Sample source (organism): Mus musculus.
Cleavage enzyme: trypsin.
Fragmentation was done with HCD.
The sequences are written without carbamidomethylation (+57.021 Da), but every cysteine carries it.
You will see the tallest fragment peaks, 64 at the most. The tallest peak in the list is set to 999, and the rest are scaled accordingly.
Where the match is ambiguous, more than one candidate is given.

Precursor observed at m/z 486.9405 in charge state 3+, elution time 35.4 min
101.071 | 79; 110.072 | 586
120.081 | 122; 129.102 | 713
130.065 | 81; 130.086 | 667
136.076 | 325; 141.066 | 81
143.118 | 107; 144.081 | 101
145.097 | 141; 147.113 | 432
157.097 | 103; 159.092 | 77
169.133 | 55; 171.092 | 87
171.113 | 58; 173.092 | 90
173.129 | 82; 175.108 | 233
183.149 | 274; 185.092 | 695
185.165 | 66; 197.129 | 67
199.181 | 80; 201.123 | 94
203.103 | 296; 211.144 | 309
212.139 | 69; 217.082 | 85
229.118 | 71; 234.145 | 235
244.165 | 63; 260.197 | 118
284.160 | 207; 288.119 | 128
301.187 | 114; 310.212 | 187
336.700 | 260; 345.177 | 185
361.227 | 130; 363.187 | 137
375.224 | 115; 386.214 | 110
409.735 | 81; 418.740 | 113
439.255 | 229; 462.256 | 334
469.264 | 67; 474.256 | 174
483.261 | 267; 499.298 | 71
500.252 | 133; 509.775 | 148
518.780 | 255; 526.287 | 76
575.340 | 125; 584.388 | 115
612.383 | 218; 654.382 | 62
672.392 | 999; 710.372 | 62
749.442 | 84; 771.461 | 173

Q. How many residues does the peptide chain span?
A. The peptide is 12 residues long.

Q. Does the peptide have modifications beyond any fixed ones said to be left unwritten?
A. No reportable modification.

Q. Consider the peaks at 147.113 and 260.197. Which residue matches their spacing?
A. The separation is 113.084, consistent with leucine or isoleucine (L/I) at residue mass 113.084.

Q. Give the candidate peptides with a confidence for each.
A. TQRLLHSEAYLK (confidence 99%)

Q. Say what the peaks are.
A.
147.11: y1
260.20: y2
710.37: y6
386.21: b3
499.30: b4
612.38: b5
749.44: b6
375.22: b6 2+
418.74: b7 2+
483.26: b8 2+
518.78: b9 2+
129.10: y1-H2O
130.09: y1-NH3
409.74: b7-H2O 2+
474.26: b8-H2O 2+
509.78: b9-H2O 2+
584.39: a5
288.12: int SEA
101.07: immonium Q
110.07: immonium H
136.08: immonium Y

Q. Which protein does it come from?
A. Protein polybromo-1 (Pbrm1, Q8BSQ9), residues 1546 to 1557.

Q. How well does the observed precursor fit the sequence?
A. From the calculated m/z, 486.9403, an error of +0.4 ppm follows.

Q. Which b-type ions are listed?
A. b3, b4, b5, b6, b7, b8 and b9.

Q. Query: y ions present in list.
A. y1, y2 and y6.